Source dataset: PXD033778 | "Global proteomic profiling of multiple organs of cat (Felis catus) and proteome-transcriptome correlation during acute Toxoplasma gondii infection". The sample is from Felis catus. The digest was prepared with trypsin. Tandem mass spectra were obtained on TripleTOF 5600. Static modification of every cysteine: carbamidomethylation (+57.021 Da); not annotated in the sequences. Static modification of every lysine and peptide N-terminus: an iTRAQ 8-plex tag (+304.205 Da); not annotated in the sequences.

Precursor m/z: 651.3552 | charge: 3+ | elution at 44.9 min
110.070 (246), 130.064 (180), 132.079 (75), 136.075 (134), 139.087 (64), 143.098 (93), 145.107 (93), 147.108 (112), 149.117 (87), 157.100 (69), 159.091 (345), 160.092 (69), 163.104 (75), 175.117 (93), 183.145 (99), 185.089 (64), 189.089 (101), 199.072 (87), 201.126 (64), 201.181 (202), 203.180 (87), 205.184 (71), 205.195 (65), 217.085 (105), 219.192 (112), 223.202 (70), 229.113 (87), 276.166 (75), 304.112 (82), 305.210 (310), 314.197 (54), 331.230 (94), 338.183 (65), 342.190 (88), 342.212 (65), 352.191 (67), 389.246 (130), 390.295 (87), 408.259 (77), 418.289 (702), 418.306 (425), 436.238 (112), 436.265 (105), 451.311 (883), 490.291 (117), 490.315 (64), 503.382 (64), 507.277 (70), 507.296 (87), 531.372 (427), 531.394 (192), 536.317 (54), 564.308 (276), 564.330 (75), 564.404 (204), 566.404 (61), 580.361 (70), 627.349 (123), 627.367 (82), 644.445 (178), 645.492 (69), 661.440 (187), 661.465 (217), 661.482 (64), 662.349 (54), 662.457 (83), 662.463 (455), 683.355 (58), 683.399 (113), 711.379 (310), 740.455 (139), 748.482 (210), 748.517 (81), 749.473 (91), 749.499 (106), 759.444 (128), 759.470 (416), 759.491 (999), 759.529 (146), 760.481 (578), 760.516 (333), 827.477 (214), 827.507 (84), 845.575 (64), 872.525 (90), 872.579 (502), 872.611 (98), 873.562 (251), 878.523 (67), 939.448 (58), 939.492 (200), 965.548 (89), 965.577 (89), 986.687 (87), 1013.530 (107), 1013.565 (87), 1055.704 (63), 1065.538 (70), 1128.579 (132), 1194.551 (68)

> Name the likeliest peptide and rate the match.
MAGFLDWSLHTLTR
Chance of being right: 99%

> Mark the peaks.
y1: 175.12
y2: 276.17
y3: 389.25
y4: 490.29
y5: 627.35
y6: 740.46
y7: 827.48
y8: 1013.57
y8^2+: 507.28
y9: 1128.58
b2: 507.30
b3: 564.31
b4: 711.38
b6: 939.49
a1: 408.26
a3: 536.32
immonium H: 110.07
immonium W: 159.09
cleaved tag: 305.21
immonium W M+1: 160.09

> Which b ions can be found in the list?
b2, b3, b4 and b6.

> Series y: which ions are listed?
y1, y2, y3, y4, y5, y6, y7, y8 and y9.

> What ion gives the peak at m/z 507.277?
The annotation at m/z 507.277 is y8^2+, which stands for the last 8 residues (WSLHTLTR), charge 2+.